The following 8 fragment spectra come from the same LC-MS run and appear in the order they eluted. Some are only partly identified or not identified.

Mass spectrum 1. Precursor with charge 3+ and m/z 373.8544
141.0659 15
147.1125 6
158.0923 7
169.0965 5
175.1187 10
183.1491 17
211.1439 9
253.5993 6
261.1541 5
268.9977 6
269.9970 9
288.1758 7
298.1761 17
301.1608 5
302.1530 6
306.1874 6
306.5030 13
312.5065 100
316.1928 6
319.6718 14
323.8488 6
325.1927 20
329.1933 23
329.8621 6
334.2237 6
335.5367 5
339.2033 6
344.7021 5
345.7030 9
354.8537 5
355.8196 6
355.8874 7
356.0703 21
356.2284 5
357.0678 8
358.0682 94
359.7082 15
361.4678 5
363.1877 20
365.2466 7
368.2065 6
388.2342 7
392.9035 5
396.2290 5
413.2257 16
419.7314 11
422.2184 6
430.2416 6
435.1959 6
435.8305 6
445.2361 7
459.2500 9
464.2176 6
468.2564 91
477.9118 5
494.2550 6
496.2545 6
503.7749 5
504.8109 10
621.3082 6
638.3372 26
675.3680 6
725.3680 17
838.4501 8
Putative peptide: HHC(+57.02)AAITPGR
Estimated probability: 90%
Bond coverage: 4 of 9
Identified fragments: y1-NH3+ = 158.0923, y1+ = 175.1187, b4++ = 253.5993, y3+ = 329.1933, y4+ = 430.2416, b9-H2O++ = 464.2176

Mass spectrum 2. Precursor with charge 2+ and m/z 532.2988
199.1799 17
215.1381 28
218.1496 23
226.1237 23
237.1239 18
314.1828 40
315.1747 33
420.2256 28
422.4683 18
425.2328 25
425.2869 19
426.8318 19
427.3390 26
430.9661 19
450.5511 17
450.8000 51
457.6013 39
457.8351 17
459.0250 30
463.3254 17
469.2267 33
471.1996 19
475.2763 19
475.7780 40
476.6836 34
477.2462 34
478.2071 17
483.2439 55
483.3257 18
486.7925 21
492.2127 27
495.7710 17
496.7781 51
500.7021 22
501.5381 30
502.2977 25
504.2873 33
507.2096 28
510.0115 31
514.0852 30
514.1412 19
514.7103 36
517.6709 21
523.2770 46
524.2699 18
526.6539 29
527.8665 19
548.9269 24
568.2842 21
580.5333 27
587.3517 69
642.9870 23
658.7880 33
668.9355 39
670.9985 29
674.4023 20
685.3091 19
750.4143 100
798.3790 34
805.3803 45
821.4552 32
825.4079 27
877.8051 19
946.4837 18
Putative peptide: K(+114.04)AYGQALAK
Estimated probability: 95%
Bond coverage: 4 of 8
Identified fragments: y2+ = 218.1496, b2+ = 314.1828, b3+ = 477.2462, y6+ = 587.3517, y7+ = 750.4143, y8+ = 821.4552

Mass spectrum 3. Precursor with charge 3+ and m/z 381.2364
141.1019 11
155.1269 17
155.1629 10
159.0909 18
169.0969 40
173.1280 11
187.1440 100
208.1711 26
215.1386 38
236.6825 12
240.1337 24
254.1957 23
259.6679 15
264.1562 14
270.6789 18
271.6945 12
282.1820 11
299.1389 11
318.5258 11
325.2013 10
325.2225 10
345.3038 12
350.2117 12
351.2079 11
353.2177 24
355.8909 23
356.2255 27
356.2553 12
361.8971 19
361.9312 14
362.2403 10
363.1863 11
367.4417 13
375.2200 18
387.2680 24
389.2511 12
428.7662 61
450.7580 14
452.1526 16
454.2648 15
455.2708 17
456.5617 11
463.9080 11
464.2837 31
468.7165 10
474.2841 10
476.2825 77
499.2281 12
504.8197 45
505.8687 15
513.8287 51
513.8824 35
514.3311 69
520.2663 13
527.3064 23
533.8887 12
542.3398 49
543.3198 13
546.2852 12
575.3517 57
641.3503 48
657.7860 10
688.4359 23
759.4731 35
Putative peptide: TIAPALVSK(+114.04)K
Estimated probability: 85%
Other possibilities: TIAPALVSKK(+114.04) (prob. 15%)
Same sequence; the site is what is uncertain.
Bond coverage: 7 of 9
Identified fragments under the best match: a2+ = 187.1440, b2+ = 215.1386, internal APA = 240.1337, internal IAP = 282.1820, internal IAPA = 353.2177, y2+ = 389.2511, y7++ = 428.7662, b5+ = 454.2648, y8++ = 464.2837, y3+ = 476.2825, y4+ = 575.3517, y5+ = 688.4359, y6+ = 759.4731

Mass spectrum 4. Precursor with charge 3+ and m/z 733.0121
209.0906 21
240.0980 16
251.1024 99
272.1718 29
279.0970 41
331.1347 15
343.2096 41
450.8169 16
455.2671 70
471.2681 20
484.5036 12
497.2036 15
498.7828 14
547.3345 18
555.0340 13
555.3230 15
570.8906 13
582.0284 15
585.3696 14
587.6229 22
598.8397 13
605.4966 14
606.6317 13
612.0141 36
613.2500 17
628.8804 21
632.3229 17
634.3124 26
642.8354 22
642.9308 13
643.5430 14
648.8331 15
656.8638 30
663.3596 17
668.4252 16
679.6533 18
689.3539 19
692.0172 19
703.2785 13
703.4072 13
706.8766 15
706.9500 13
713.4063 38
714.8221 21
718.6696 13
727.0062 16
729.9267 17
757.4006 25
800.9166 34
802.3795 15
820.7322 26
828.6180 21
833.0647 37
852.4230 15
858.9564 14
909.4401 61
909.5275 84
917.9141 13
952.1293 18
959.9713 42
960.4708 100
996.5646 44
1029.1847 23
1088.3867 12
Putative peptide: DYTGC(+57.02)STSESLSPVK(+114.04)QAPR
Estimated probability: 99%
Bond coverage: 14 of 18
Identified fragments: a2+ = 251.1024, y2+ = 272.1718, b2+ = 279.0970, y3+ = 343.2096, y7++ = 455.2671, y4+ = 471.2681, y8++ = 498.7828, y9++ = 555.3230, y10++ = 598.8397, y16+++ = 606.6317, y11++ = 663.3596, y12++ = 706.8766, y5+ = 713.4063, parent-H2O+++ = 727.0062, y13++ = 757.4006, y14++ = 800.9166, y16++ = 909.4401, y7+ = 909.5275, y17++ = 959.9713, y8+ = 996.5646, b10+ = 1088.3867

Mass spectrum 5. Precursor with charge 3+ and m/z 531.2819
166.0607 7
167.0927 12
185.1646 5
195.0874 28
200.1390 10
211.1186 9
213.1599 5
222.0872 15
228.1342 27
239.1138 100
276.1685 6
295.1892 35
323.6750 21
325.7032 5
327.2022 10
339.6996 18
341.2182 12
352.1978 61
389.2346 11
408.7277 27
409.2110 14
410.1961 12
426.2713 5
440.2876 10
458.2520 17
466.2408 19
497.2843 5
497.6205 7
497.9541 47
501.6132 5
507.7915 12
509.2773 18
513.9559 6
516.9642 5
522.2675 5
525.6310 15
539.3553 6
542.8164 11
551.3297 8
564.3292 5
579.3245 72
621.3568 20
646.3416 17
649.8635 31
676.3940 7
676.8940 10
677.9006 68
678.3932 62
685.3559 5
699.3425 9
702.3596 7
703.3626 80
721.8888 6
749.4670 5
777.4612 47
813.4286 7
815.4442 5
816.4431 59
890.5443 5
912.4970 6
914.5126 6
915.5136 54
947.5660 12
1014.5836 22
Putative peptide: TQEAIIQIM(+15.99)K(+114.04)MR
Estimated probability: 45%
Other possibilities: TQEAIIQIMK(+114.04)M(+15.99)R (prob. 15%)
Same sequence; the site is what is uncertain.
Identified fragments under the best match: no assignments

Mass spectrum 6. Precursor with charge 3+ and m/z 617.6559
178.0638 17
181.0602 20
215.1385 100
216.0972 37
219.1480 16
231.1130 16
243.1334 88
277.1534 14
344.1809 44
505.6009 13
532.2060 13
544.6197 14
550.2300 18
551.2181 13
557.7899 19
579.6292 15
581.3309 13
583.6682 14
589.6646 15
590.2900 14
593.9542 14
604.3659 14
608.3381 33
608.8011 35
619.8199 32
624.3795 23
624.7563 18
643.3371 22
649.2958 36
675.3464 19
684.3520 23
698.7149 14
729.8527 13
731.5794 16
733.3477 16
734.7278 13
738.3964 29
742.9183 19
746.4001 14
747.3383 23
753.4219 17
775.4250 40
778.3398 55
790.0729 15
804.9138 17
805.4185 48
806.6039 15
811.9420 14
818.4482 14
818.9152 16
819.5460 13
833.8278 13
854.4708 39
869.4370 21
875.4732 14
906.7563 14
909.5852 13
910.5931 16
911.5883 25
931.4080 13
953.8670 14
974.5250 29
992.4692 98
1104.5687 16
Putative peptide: LELEQTYQAKLDSAK(+114.04)
Estimated probability: 90%
Bond coverage: 5 of 14
Identified fragments: a2+ = 215.1385, b2+ = 243.1334, y10++ = 619.8199, y6+ = 775.4250, y13++ = 804.9138, y14++ = 869.4370, y8+ = 974.5250

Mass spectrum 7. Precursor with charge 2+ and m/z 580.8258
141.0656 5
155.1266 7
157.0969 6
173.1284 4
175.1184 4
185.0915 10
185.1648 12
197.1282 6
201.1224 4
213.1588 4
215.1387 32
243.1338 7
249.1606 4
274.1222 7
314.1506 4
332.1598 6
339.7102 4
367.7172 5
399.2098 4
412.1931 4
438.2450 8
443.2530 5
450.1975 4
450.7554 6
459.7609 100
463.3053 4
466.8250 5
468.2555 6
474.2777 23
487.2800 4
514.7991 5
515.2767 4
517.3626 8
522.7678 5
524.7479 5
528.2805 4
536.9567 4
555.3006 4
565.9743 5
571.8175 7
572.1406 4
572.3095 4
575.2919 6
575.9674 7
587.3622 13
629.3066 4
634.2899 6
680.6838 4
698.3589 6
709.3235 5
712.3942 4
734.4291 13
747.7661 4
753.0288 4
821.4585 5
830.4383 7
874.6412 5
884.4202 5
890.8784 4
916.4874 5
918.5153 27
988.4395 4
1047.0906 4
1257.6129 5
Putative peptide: ELPSFLGK(+114.04)R
Estimated probability: 99%
Bond coverage: 6 of 8
Identified fragments: internal PS-CO = 157.0969, y1+ = 175.1184, internal PS = 185.0915, a2+ = 215.1387, b2+ = 243.1338, internal PSF-H2O = 314.1506, internal PSF = 332.1598, y5++ = 367.7172, y7-H2O++ = 450.7554, y7++ = 459.7609, y3+ = 474.2777, parent-H2O++ = 571.8175, parent-NH3++ = 572.3095, y4+ = 587.3622, y5+ = 734.4291, y6+ = 821.4585, y7+ = 918.5153

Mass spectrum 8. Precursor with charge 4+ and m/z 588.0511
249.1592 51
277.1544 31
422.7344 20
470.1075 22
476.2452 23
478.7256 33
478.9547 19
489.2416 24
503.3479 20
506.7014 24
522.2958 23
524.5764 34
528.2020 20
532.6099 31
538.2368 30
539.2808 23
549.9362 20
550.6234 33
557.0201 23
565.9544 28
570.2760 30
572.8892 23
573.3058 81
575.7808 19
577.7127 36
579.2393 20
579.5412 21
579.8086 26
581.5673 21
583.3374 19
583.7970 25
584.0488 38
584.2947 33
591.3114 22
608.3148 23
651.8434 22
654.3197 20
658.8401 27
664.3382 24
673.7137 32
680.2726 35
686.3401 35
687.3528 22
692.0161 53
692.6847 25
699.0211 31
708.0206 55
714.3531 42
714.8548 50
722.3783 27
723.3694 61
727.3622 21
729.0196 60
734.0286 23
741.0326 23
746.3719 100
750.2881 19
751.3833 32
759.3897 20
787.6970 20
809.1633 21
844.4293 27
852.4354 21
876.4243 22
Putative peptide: LYKEELEQTYHAK(+114.04)LENAR
Estimated probability: 85%
Other possibilities: LYK(+114.04)EELEQTYHAKLENAR (prob. 5%)
Same sequence; the site is what is uncertain.
Bond coverage: 5 of 17
Identified fragments under the best match: a2+ = 249.1592, b2+ = 277.1544, y6++ = 422.7344, y4+ = 489.2416, parent-NH3++++ = 583.7970, parent-NH3++++ isotope = 584.0488, parent-NH3++++ 2nd isotope = 584.2947, y9++ = 608.3148, y10++ = 658.8401, y11-NH3++ = 714.3531, y11-NH3++ isotope = 714.8548, b6-NH3+ = 759.3897

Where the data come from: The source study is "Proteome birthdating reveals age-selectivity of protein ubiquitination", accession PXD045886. This one is from Homo sapiens. The study develops proteome birthdating, which barcodes proteins by their time of synthesis with NeuCode isotopic lysine labels, to measure turnover and the age distribution of ubiquitinated proteins in human cells. These two runs are vehicle (DMSO) treated replicates. Cell lysis in urea, trypsin or Lys-C digestion (S-Trap), optional Ke-GG antibody enrichment of ubiquitin remnant peptides or high-pH StageTip fractionation; nanoLC C18 120 min gradient on Orbitrap Fusion Lumos, DDA with 500K MS1 for NeuCode quantification. Sample conditions: treatment: vehicle (DMSO). Digestion: trypsin. MS/MS on Orbitrap Fusion Lumos, fragmentation by HCD.